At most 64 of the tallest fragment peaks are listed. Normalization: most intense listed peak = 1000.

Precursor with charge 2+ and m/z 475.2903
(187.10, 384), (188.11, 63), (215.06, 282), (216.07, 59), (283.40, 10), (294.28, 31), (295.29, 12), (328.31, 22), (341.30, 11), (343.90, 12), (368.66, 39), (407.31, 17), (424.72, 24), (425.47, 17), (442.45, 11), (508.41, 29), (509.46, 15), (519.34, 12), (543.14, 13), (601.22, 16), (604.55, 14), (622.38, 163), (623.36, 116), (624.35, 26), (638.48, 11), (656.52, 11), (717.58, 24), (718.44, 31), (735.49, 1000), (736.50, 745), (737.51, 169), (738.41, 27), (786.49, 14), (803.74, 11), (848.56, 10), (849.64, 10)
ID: DVISLKFK (confidence 0.90)
Modified residues: none
Elemental formula: C45H76N10O12
Precursor error: +1.7 ppm
Cleavages seen: 3 of 7
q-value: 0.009
Fragment assignments: 735.49 [y6]; 187.10 [a2]; 215.06 [b2]; 622.38 [y5]; 718.44 [y6-NH3]; 294.28 [y2]; 717.58 [y6-H2O]; 328.31 [b3]

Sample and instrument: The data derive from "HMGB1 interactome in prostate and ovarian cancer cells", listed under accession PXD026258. The sample is from Homo sapiens. The sample: material: cancer cells. The peptides come from proteins digested with trypsin. Instrument: LTQ Orbitrap Velos; fragmentation: CID. Low-resolution MS/MS; allow 0.5 m/z on fragment masses.